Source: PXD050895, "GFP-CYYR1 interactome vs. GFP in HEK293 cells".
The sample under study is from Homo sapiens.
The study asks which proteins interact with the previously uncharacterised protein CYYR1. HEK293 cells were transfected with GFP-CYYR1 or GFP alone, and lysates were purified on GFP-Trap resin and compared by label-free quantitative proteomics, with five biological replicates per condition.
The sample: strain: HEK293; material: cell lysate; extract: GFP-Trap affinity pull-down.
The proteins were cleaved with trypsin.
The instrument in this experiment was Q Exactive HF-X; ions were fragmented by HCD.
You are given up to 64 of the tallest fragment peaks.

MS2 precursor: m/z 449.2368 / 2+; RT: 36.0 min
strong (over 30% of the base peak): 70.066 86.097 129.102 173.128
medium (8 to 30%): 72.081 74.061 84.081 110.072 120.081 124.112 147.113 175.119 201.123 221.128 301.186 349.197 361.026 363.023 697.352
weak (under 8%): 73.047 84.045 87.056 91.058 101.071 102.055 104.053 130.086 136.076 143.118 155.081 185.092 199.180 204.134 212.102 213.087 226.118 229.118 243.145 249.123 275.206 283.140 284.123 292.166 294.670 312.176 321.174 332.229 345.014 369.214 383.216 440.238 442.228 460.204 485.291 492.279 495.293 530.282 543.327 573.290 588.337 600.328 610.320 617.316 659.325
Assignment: SLSDYKGK (0.90)
Calculated mass: 896.4603 Da; Bond coverage: 6 of 7; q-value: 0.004; Protein match: Peroxiredoxin-1 (PRDX1, Q06830); Location: 30-37; Taxon: Homo sapiens; Precursor neutral mass: 896.459 Da; Stretches of unproven order: S1-L2
Peak identities:
imm K-NH3: 84.081
imm L/I: 86.097
y1-H2O: 129.102
y1-NH3: 130.086
imm Y: 136.076
y1: 147.113
a2: 173.128
b2: 201.123
y2: 204.134
y3: 332.229
y4: 495.293
y5: 610.320
y6: 697.352